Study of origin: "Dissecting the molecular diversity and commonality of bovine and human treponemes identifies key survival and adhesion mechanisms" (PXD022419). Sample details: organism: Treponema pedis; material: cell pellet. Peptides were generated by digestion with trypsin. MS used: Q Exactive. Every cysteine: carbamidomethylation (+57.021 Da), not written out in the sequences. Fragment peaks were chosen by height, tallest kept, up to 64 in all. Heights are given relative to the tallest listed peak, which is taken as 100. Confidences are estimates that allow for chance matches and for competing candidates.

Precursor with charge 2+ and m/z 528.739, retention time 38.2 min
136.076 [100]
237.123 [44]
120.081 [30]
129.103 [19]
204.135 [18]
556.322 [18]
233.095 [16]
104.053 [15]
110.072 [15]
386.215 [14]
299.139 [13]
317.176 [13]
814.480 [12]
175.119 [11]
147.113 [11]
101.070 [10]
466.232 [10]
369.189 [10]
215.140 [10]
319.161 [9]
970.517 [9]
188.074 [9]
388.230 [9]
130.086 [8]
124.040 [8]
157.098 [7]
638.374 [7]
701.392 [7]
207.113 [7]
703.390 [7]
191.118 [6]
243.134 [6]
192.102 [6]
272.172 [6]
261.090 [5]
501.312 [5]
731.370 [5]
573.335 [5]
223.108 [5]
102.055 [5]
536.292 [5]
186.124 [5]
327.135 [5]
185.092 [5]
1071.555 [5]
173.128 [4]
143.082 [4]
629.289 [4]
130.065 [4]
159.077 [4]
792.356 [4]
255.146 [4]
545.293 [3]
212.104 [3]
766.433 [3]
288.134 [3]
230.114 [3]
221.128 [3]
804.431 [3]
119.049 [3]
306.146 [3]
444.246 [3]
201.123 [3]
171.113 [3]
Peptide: TYYYFDGK
Conf.: strong
Calculated monoisotopic mass: 1055.4600 Da; Share of listed intensity explained: 43%; Bond coverage: 6 of 7; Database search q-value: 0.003; From protein: Uncharacterized protein (TPE_0981, S5ZLM0); Protein positions: 30-37; Peptide ends: one end was not made by the enzyme
Fragment matches:
120.081  imm(F)
129.103  y1-H2O
130.086  y1-NH3
136.076  imm(Y)
147.113  y1
186.124  y2-H2O
204.135  y2
237.123  a2
306.146  y5-H2O++
319.161  y3
466.232  y4
629.289  y5
792.356  y6